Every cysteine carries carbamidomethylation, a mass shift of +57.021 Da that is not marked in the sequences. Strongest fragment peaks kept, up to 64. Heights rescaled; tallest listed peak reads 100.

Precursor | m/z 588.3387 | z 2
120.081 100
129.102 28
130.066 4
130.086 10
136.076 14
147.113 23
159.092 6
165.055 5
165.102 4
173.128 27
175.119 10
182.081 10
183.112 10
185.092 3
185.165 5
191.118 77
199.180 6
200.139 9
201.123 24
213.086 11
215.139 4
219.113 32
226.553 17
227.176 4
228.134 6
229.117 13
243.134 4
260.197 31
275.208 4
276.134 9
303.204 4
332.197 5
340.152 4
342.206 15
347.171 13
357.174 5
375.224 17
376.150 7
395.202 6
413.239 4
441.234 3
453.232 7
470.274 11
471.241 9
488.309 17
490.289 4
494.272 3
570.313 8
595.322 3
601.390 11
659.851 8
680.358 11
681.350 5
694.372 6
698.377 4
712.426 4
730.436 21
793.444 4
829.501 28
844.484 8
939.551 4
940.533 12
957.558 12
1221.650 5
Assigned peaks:
y1 +K	147.113
y2 +I	260.197
y3 +D	375.224
y4 +I	488.309
y5 +I	601.390
y6 +E	730.436
y7 +V	829.501
y8 +Q	957.558
b2 +AF	219.113
b3 +Q	347.171
y1-H2O	129.102
y1-NH3	130.086
y6-H2O	712.426
y8-H2O	939.551
y8-NH3	940.533
y8-H2O 2+	470.274
a2	191.118
internal II-CO	199.180
internal QV-CO	200.139
internal VE-CO	201.123
internal EI-CO	215.139
internal II	227.176
internal QV	228.134
internal VE	229.117
internal EI	243.134
internal FQ	276.134
internal QVE	357.174
internal EIID	471.241
Imm-F	120.081
Call: AFQVEIIDIK - 0.99
Mods: none; Backbone bonds with an ion: 8 of 9; Protein: K+ transport system, NAD-binding component (Ferpe_0050, H9U9L9); Location: 277-286; Taxon: Fervidobacterium pennivorans; Measured neutral mass: 1174.663 Da

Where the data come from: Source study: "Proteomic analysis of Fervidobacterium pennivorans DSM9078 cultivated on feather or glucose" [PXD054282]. Source organism: Fervidobacterium pennivorans DSM 9078. Sample conditions: strain: DSM 9078; genome: CP003260. The proteins underwent trypsin digestion. The spectra were recorded on Orbitrap Exploris 480.